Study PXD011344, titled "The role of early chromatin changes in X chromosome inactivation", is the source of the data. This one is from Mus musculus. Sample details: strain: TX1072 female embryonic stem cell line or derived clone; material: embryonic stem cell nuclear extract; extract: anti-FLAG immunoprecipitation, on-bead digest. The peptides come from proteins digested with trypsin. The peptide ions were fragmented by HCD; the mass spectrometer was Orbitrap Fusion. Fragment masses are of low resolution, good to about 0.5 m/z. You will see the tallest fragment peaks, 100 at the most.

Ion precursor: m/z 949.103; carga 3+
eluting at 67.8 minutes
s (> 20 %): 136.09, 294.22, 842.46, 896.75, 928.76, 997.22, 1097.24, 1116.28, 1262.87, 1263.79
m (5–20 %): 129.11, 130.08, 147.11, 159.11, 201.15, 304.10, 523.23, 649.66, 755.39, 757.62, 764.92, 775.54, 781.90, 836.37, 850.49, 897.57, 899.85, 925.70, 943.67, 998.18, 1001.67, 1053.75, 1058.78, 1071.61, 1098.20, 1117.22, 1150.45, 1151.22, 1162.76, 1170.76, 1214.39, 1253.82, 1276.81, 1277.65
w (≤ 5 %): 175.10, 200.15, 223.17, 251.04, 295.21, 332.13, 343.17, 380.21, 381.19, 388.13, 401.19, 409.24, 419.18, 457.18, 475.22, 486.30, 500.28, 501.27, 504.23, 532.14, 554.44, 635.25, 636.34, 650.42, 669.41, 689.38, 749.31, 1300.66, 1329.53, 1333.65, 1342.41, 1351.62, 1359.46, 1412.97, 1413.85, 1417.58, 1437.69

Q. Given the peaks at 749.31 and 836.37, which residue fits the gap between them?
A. Gap 87.06: serine (S), residue mass 87.03.

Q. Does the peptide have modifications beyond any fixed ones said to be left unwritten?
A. No, there is none to report.

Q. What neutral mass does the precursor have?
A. By the relation M = (m/z − 1.00728) × 3, M is 2844.287 Da.

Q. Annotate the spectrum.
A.
- 129.11: y1-H2O
- 136.09: immonium Y
- 147.11: y1
- 159.11: b2
- 294.22: y2
- 304.10: b3-H2O
- 401.19: b4-H2O
- 409.24: y3
- 419.18: b4
- 504.23: b5-H2O
- 523.23: y4
- 554.44: y9(2+)
- 635.25: b6-H2O
- 636.34: y5
- 749.31: y6
- 757.62: y12(2+)
- 836.37: y7
- 842.46: y22(3+)
- 896.75: y23(3+)
- 899.85: y15(2+)
- 925.70: y24(3+)
- 928.76: y16(2+)
- 997.22: y17(2+)
- 1053.75: y18(2+)
- 1097.24: y19(2+)
- 1162.76: y20(2+)
- 1214.39: y21(2+)
- 1253.82: y22-H2O(2+)
- 1262.87: y22(2+)
- 1276.81: b23(2+)

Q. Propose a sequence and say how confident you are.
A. ASYPCMSLHGGIDQYDRDSIINDFK - very strong

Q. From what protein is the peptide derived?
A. Probable ATP-dependent RNA helicase DDX46 (Ddx46, Q569Z5), residues 642 to 666.